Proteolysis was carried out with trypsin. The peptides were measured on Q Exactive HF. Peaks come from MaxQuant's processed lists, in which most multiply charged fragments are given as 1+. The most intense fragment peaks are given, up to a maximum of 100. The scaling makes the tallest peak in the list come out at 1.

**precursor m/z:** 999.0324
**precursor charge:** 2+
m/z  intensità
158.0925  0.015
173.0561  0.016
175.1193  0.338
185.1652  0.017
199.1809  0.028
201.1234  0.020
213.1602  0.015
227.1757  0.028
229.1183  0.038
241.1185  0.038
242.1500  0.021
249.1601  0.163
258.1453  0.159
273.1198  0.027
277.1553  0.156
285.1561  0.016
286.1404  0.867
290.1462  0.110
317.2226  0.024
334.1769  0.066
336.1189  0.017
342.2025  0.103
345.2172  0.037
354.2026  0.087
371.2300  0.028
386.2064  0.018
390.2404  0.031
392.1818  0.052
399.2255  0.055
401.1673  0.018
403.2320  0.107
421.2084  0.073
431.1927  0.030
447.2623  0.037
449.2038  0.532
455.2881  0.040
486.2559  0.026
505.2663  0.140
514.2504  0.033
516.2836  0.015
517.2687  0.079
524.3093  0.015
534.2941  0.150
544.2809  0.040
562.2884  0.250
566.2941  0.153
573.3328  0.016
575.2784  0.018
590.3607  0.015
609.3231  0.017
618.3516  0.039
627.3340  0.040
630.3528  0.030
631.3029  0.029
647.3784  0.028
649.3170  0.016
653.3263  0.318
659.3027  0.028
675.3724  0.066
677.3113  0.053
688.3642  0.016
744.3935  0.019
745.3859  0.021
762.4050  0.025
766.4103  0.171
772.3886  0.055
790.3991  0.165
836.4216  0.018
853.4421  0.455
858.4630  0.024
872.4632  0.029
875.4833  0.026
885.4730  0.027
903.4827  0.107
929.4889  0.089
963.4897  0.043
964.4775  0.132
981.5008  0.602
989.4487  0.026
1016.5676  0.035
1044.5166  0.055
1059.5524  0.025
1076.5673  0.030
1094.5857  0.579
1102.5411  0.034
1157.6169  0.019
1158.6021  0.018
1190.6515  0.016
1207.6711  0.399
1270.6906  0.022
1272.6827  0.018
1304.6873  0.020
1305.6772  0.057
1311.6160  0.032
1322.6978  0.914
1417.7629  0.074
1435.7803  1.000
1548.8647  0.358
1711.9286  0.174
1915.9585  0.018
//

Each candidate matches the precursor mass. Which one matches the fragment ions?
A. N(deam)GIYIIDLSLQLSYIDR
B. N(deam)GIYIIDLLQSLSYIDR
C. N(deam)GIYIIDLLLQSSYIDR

Result: B, N(deam)GIYIIDLLQSLSYIDR. b and y ion matches: 19 for A, 22 for B and 20 for C.

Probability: 99%
Identified fragments: y1-NH3 (158.0925), b2 (173.0561), y1 (175.1193), int II-CO (199.1809), int SL (201.1234), int II (227.1757), int ID (229.1183), int LQ (242.1500), int IY-CO (249.1601), a3 (258.1453), y2-NH3 (273.1198), int IY (277.1553), b3 (286.1404), y2 (290.1462), int GIY (334.1769), int IID (342.2025), y3-NH3 (386.2064), int IYI (390.2404), int YID (392.1818), y3 (403.2320), a4 (421.2084), b4-H2O (431.1927), int GIYI (447.2623), b4 (449.2038), int IIDL (455.2881), int YIID (505.2663), a5 (534.2941), b5-H2O (544.2809), b5 (562.2884), y4 (566.2941), a6 (647.3784), y5 (653.3263), b6 (675.3724), a7 (762.4050), y6 (766.4103), b7-H2O (772.3886), b7 (790.3991), y7-NH3 (836.4216), y7 (853.4421), a8 (875.4833), b8-H2O (885.4730), b8 (903.4827), y8-H2O (963.4897), y8-NH3 (964.4775), y8 (981.5008), b9 (1016.5676), y9-H2O (1076.5673), y9 (1094.5857), y10-NH3 (1190.6515), y10 (1207.6711), y11-H2O (1304.6873), y11-NH3 (1305.6772), y11 (1322.6978), y12-H2O (1417.7629), y12 (1435.7803), y13 (1548.8647), y14 (1711.9286)